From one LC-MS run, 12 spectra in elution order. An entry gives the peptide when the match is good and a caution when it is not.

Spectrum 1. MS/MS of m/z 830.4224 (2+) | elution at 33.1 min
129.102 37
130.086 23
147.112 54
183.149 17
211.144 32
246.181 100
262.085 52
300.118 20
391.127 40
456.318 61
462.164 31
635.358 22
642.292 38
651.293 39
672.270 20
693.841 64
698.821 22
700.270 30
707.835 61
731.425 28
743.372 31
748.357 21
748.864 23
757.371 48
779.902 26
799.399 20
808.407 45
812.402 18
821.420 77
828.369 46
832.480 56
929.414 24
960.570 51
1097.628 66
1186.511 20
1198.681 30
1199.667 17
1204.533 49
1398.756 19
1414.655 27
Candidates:
1) TC[Carbamidomethyl]EATHKTSTSPIVK | 99%
PTMs: carbamidomethylation on C2 | Bond coverage: 12 of 14 | Observed mass: 1658.830 Da
Peak labels: 129.102 (y1-H2O); 130.086 (y1-NH3); 147.112 (y1); 183.149 (internal PI-CO); 211.144 (internal PI); 246.181 (y2); 262.085 (b2); 391.127 (b3); 456.318 (y4); 462.164 (b4); 635.358 (y12(2+)); 642.292 (b12-H2O(2+)); 651.293 (b12(2+)); 698.821 (b13-H2O(2+)); 700.270 (b6); 707.835 (b13(2+)); 731.425 (y7); 748.357 (b14-H2O(2+)); 748.864 (b14-NH3(2+)); 757.371 (b14(2+)); 779.902 (y14(2+)); 821.420 (prec-H2O(2+)); 828.369 (b7); 832.480 (y8); 929.414 (b8); 960.570 (y9); 1097.628 (y10); 1186.511 (b11-H2O); 1198.681 (y11); 1204.533 (b11); 1398.756 (y13); 1414.655 (b13)

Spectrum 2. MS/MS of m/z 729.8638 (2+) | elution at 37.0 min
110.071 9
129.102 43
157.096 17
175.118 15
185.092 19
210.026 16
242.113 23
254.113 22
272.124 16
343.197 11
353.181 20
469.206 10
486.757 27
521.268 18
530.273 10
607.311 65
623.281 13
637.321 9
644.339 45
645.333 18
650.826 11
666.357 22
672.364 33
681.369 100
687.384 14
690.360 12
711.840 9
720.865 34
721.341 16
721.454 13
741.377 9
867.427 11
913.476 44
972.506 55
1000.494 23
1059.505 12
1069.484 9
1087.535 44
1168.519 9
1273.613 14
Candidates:
1) SPSVSSPEPAEKSR selected as M+1 | 99%
PTMs: none | Bond coverage: 7 of 13 | Protein's organism: Homo sapiens | Observed mass: 1457.713 Da (M+1 peak)
Peak labels: 157.096 (a2); 175.118 (y1); 185.092 (b2); 254.113 (b3-H2O); 272.124 (b3); 353.181 (b4-H2O); 637.321 (y12(2+)); 687.384 (y6); 720.865 (prec-NH3(2+)); 913.476 (y8); 1000.494 (y9); 1087.535 (y10); 1273.613 (y12)

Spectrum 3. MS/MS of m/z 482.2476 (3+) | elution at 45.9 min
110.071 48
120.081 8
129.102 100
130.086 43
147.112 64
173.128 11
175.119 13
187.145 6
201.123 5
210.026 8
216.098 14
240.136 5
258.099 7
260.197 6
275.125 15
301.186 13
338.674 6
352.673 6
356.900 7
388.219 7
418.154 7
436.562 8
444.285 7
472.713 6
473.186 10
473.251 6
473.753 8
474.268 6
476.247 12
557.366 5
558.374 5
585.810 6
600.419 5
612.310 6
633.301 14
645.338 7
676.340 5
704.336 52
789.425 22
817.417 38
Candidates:
1) HHTEKSLSHSPGK | 99%
PTMs: none | Bond coverage: 7 of 12 | Observed mass: 1443.721 Da
Peak labels: 110.071 (immonium H); 129.102 (y1-H2O); 130.086 (y1-NH3); 147.112 (y1); 275.125 (b2); 301.186 (y3); 388.219 (y4); 436.562 (y12(3+)); 476.247 (prec-H2O(3+)); 585.810 (y11(2+)); 612.310 (y6); 633.301 (b5); 645.338 (y12-H2O(2+))

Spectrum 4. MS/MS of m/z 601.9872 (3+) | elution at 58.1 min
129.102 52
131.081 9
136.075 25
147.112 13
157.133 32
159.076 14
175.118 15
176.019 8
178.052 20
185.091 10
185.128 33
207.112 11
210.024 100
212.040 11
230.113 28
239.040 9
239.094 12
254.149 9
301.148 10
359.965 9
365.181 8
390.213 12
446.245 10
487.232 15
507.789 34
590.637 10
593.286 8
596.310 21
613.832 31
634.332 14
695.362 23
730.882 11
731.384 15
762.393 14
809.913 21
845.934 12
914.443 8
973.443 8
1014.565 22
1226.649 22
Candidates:
1) LASAAYPDPSKQKPMAK selected as M+1 | 90%
PTMs: none | Bond coverage: 7 of 16 | Protein's organism: Homo sapiens | Observed mass: 1802.940 Da (M+1 peak)
Peak labels: 129.102 (y1-H2O); 136.075 (immonium Y); 147.112 (y1); 157.133 (a2); 185.128 (b2); 230.113 (internal ASA); 254.149 (b3-H2O); 301.148 (internal ASAA); 446.245 (y4); 507.789 (y9(2+)); 613.832 (y11(2+)); 695.362 (y12(2+)); 730.882 (y13(2+)); 731.384 (y13(2+) M+1); 809.913 (y15(2+)); 1014.565 (y9); 1226.649 (y11)

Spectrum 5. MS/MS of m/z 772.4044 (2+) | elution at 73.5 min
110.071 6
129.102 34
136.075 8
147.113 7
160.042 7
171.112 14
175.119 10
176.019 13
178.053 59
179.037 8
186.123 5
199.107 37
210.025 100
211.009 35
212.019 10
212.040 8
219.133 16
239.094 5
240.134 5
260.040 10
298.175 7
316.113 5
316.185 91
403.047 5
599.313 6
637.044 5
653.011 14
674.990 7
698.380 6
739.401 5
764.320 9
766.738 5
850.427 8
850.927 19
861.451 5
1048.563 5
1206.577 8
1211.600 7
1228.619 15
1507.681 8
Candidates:
1) EAAQKAVN[Deamidated]SATGVPTV | 70%
Observed mass: 1542.794 Da
Peak labels: 219.133 (y2); 298.175 (y3-H2O); 316.185 (y3); 599.313 (b6); 698.380 (b7); 1228.619 (b13)

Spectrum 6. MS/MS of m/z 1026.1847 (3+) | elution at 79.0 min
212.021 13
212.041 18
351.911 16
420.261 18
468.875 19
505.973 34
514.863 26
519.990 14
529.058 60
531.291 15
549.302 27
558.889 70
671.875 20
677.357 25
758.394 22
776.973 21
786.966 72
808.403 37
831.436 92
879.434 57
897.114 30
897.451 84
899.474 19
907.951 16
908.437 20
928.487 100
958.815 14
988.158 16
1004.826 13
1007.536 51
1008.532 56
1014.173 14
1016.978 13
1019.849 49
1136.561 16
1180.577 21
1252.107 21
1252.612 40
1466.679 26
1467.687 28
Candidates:
1) LSWGKGSSGGSGAKPSDAASEAARPATSTLNR selected as M+2 | 60%
Observed mass: 3075.532 Da (M+2 peak)
Peak labels: 758.394 (y15(2+)); 907.951 (y18(2+)); 1136.561 (y24(2+)); 1252.107 (y27(2+)); 1252.612 (y27(2+) M+1)

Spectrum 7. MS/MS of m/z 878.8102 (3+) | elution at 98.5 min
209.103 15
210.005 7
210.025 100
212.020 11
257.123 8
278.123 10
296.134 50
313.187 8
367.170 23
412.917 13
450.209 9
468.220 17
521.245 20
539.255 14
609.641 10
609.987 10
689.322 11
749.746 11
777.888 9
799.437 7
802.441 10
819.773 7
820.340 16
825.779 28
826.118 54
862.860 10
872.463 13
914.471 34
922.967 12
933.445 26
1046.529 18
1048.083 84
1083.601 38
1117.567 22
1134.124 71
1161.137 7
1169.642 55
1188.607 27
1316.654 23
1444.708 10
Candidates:
1) SAHATAPVNIAGSRTAAALAPASLTSAR selected as M+1 | 60%
Observed mass: 2633.409 Da (M+1 peak)
Peak labels: 209.103 (internal AH); 278.123 (b3-H2O); 296.134 (b3); 367.170 (b4); 450.209 (b5-H2O); 468.220 (b5); 521.245 (b6-H2O); 539.255 (b6); 802.441 (y8); 825.779 (y26(3+)); 826.118 (y26(3+) M+1); 872.463 (prec-H2O(3+)); 1048.083 (y22(2+)); 1083.601 (y23(2+)); 1134.124 (y24(2+)); 1161.137 (y25-NH3(2+)); 1169.642 (y25(2+)); 1316.654 (b14-NH3)

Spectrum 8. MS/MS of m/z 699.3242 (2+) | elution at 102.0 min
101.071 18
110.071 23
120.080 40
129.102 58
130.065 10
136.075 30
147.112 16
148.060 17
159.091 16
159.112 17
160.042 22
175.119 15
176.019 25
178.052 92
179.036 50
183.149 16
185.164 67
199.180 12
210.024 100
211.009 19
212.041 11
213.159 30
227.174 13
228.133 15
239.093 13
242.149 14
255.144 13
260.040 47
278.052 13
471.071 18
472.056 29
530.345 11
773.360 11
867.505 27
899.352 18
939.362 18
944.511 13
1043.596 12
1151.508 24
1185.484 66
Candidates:
1) IVSAQSLAEDDVE plus a sodium ion in place of a proton (+21.982 Da), site not determined | 40%
Observed mass: 1396.634 Da
Peak labels: 101.071 (immonium Q); 148.060 (y1); 185.164 (a2); 213.159 (b2); 899.352 (y8); 1151.508 (b11); 1185.484 (y11)

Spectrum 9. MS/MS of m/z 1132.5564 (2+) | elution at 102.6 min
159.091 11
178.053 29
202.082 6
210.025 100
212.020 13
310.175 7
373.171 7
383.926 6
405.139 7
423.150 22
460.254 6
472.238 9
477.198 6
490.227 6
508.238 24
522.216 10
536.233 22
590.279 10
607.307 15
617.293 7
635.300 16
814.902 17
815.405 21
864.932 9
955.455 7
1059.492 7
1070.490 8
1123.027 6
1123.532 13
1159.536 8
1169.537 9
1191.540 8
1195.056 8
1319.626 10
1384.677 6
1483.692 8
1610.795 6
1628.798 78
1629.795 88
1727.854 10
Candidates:
1) YGSDIVPFSKVDEEQMKYK selected as M+1 | 90%
PTMs: none | Bond coverage: 8 of 18 | Protein's organism: Homo sapiens | Observed mass: 2263.098 Da (M+1 peak)
Peak labels: 310.175 (y2); 373.171 (internal GSDI); 405.139 (b4-H2O); 423.150 (b4); 460.254 (internal PFSK); 472.238 (internal KVDE); 508.238 (a5); 536.233 (b5); 607.307 (a6); 617.293 (b6-H2O); 635.300 (b6); 814.902 (y13(2+)); 815.405 (y13(2+) M+1); 955.455 (y7); 1070.490 (y8); 1123.027 (prec-H2O(2+)); 1123.532 (prec-NH3(2+)); 1169.537 (y9); 1384.677 (y11); 1610.795 (y13-H2O); 1628.798 (y13); 1629.795 (y13 M+1); 1727.854 (y14)

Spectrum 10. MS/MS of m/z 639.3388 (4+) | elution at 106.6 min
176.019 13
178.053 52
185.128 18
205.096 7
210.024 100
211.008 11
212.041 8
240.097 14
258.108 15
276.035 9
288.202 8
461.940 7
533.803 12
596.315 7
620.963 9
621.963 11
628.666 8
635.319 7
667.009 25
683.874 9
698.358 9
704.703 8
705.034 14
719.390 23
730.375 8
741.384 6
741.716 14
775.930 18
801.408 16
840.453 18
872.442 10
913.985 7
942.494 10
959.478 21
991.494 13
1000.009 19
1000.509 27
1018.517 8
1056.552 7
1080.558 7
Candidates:
1) ALEQLN[Deamidated]GFELAGRPMKVGHVTER selected as M+1 | 90%
PTMs: deamidation on N6 | Bond coverage: 11 of 22 | Observed mass: 2553.326 Da (M+1 peak)
Peak labels: 185.128 (b2); 628.666 (y17(3+)); 667.009 (y18(3+)); 683.874 (y12(2+)); 698.358 (y6); 704.703 (y19(3+)); 705.034 (y19(3+) M+1); 719.390 (y13(2+)); 775.930 (y14(2+)); 840.453 (y15(2+)); 913.985 (y16(2+)); 942.494 (y17(2+)); 991.494 (y18-NH3(2+)); 1000.009 (y18(2+)); 1000.509 (y18(2+) M+1); 1056.552 (y9)

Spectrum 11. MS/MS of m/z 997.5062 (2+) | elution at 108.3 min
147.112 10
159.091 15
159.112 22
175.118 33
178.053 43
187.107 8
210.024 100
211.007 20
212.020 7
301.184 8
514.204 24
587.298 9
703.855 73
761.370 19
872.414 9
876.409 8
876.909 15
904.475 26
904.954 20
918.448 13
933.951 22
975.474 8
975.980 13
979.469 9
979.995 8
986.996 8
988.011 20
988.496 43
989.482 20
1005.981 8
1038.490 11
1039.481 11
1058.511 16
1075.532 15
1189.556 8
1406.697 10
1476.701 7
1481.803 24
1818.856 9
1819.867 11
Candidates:
1) LKTEDSLMPEEEFLRR selected as M+1 | 90%
PTMs: none | Bond coverage: 5 of 15 | Observed mass: 1992.998 Da (M+1 peak)
Peak labels: 175.118 (y1); 587.298 (b5); 703.855 (y11(2+)); 761.370 (y12(2+)); 876.409 (y14(2+)); 876.909 (y14(2+) M+1); 918.448 (b8); 988.011 (prec-H2O(2+)); 988.496 (prec-NH3(2+)); 1058.511 (y8-NH3); 1075.532 (y8); 1189.556 (y9-NH3); 1406.697 (y11); 1818.856 (b15); 1819.867 (b15 M+1)

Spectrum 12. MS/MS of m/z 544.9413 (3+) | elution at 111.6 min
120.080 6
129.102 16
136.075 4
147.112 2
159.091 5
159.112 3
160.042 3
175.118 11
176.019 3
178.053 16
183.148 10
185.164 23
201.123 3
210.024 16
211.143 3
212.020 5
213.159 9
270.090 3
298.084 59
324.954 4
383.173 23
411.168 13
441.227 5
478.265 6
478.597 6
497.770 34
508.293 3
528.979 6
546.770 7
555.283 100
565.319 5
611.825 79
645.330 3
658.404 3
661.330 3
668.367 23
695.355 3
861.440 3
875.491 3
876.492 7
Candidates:
1) C[Pyro-carbamidomethyl]GPLIDLC[Carbamidomethyl]RGPHVR | 70%
Observed mass: 1631.802 Da
Peak labels: 175.118 (y1); 183.148 (internal PL-CO); 211.143 (internal PL); 270.090 (a3); 298.084 (b3); 383.173 (a4); 411.168 (b4); 441.227 (y7(2+)); 478.265 (y12(3+)); 478.597 (y12(3+) M+1); 497.770 (y8(2+)); 508.293 (y4); 546.770 (y9-NH3(2+)); 555.283 (y9(2+)); 565.319 (y5); 611.825 (y10(2+)); 668.367 (y11(2+))

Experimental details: Organisms in this study: Homo sapiens and Mus musculus. Enzymatic digestion was performed using trypsin. Measurements were performed with Q Exactive as the instrument.